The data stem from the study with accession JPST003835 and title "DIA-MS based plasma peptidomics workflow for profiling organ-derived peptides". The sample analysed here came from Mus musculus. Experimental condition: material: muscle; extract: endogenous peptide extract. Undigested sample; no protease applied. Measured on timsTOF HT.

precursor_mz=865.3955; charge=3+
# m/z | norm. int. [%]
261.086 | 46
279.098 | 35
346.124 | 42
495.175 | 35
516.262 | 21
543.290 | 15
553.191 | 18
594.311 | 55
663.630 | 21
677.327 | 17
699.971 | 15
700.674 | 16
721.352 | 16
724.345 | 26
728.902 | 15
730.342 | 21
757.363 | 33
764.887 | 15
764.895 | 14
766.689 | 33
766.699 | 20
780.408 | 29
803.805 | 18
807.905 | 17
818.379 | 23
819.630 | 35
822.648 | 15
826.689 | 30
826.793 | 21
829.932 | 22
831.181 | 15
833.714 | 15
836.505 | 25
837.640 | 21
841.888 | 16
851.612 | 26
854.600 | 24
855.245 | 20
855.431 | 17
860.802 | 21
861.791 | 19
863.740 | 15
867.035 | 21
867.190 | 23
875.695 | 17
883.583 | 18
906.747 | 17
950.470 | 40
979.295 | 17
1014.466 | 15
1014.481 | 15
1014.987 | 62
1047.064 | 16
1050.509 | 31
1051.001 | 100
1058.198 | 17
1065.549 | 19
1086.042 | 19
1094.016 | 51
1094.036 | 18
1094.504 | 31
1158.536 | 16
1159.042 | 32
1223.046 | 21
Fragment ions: y2 +EM (279.098) | y4 +SE (495.175) | b9^2 (516.262) | b10^2 +R (594.311) | b14^2 (807.905) | b17^2 +IGD (950.470) | b18^2 +E (1014.987) | b19^2 +A (1050.509) | b20^2 +S (1094.016) | b21^2 +E (1158.536) | b22^2 +E (1223.046) | y2-18 (261.086) | b9-17 (1014.481) | b15-18^2 (855.431) | internal SEE (346.124) | b21^2 M+1 (1159.042)
Plausible peptides:
* RSSEPEVFVRPQDSIGDEASEEM | fairly confident
Mods: none
Precursor mass error: +1.7 ppm
Explained intensity: 34%
Bond coverage: 9 of 22
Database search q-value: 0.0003
Organism: Mus musculus
Order taken from the database: R1-V9, P11-S14, I15-D17